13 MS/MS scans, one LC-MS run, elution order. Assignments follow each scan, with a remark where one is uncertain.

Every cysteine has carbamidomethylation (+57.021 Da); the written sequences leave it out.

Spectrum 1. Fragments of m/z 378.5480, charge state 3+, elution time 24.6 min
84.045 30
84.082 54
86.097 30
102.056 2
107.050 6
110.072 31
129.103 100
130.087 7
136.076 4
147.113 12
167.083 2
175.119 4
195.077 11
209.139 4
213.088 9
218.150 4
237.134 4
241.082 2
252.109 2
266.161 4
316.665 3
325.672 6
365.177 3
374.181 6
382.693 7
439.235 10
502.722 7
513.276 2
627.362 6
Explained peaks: none made
Peptide candidates: none found

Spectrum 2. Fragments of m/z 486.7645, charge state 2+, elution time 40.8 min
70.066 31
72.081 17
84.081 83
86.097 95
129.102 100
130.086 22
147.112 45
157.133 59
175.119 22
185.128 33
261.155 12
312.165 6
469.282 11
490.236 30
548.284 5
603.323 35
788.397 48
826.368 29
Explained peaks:
175.119	y1 +R
490.236	y5
603.323	y6 +L
788.397	y8 +GQ
185.128	b2 +LA
157.133	a2
86.097	Imm-L/I
Peptide candidates:
* LAGQLNGSGR (confidence 90%)

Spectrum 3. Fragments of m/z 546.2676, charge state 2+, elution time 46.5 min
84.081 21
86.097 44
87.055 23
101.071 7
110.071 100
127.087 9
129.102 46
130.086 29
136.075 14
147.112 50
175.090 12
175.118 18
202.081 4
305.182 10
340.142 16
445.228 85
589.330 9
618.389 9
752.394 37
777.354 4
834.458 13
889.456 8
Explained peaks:
147.112	y1 +K
589.330	y6
752.394	y7 +Y
889.456	y8 +H
445.228	y8^2
340.142	b3 +AMH
129.102	y1-H2O
130.086	y1-NH3
175.090	a2
202.081	internal-SN
84.081	Imm-K-NH3
86.097	Imm-L/I
87.055	Imm-N
110.071	Imm-H
136.075	Imm-Y
Peptide candidates:
* AMHYSNAGIK (confidence 65%)
* AMHYSNAGLK (confidence 25%)

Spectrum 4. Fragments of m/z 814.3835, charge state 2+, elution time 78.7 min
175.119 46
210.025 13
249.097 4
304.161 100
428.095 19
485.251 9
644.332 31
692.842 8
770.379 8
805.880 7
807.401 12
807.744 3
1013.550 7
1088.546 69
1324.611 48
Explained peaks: none made
Peptide candidates: not identified

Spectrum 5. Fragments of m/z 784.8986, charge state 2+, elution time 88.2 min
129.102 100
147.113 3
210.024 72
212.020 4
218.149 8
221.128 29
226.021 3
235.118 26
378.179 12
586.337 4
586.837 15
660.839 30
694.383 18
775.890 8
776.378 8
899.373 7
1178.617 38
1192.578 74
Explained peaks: none made
Peptide candidates: unknown

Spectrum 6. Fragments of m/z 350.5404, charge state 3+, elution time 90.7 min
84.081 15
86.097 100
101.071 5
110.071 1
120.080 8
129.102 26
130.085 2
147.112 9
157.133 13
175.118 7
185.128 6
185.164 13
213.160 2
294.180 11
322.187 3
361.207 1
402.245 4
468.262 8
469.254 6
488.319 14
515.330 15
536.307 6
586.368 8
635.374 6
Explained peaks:
147.112	y1 +K
294.180	y2 +F
536.307	y4 +IE
635.374	y5 +V
468.262	y8^2 +GDK
129.102	y1-H2O
130.085	y1-NH3
185.164	internal-VI-CO
213.160	internal-VI
84.081	Imm-K-NH3
86.097	Imm-L/I
120.080	Imm-F
Peptide candidates:
* LGDKVIEFK selected as M+1 (confidence 90%)

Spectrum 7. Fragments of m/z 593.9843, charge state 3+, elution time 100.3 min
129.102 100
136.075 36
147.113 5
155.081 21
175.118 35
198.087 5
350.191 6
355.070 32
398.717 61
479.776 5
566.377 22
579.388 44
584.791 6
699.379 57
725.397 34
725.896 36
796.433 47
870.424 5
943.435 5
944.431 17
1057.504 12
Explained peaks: none made
Peptide candidates: unassigned

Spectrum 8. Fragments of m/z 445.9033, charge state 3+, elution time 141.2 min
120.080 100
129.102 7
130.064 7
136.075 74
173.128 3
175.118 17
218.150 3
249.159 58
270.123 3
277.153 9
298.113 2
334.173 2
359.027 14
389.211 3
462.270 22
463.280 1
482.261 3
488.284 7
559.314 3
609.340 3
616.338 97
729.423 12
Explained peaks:
218.150	y2 +AK
462.270	y4 +ML
616.338	y6 +GP
277.153	b2 +LY
129.102	y1-H2O
249.159	a2
136.075	Imm-Y
Peptide candidates:
* LYEGSLGGPMLAK (confidence 35%)
* QYIEKDAALER (confidence 5%)

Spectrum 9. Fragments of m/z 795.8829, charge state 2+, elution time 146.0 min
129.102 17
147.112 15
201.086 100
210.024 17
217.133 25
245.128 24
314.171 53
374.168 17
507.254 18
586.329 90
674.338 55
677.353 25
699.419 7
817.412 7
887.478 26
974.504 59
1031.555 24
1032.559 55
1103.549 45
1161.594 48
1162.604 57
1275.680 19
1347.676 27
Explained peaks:
586.329	y6
699.419	y7 +L
887.478	y9 +GM
974.504	y10 +S
1103.549	y11 +E
1347.676	y13 +PF
674.338	y13^2
374.168	internal-EPF
Peptide candidates:
* NEPFESGMLPVGSAR (confidence 90%)

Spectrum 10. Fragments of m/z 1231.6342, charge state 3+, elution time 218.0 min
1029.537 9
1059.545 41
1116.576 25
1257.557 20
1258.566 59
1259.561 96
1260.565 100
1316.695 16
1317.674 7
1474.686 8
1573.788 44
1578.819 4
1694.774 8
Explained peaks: none made
Peptide candidates: unassigned

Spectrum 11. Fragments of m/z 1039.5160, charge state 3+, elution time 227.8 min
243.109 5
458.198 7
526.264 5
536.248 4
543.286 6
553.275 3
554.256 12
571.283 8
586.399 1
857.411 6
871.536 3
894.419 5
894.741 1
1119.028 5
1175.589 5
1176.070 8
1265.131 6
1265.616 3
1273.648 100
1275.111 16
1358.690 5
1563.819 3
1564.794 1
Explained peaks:
586.399	y5
871.536	y8 +AVD
1563.819	y15
1119.028	y21^2
1175.589	y22^2 +I
1273.648	y24^2 +PV
1358.690	y26^2 +GI
458.198	b5
571.283	b6 +I
1265.131	y24-NH3^2
553.275	b6-H2O
554.256	b6-NH3
543.286	a6
243.109	internal-NQ
Peptide candidates:
* ASNQGIPVILDDQSDAGQAYSDAVDRLLGK (confidence 90%)

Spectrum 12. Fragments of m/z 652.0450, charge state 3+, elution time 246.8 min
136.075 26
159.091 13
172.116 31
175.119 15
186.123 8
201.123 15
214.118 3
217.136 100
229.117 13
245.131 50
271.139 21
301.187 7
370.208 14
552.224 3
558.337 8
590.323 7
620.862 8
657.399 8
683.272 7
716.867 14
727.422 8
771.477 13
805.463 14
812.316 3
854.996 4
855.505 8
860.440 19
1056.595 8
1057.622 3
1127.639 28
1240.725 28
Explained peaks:
175.119	y1 +R
370.208	b5
805.463	b16^2
854.996	b17^2 +V
1240.725	y11-H2O
620.862	y11-H2O^2
855.505	b17^2 isotope
Peptide candidates:
* GAIGAVRAVAHLEHRAVAR (confidence 35%)

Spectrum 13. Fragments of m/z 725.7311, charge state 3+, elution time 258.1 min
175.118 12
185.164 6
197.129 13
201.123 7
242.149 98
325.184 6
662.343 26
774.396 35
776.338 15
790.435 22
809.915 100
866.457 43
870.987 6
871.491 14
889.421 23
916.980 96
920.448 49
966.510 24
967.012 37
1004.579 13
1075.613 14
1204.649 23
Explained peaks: none made
Peptide candidates: no confident match

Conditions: The analysed material came from Pseudomonas putida KT2440. Sample details: strain: PaW85 (KT2440 isogenic); material: whole cells; genotype: rluA deletion; medium: M9 glucose + casamino acids; time: mid-log phase. Enzyme: trypsin. Instrument: LTQ Orbitrap XL.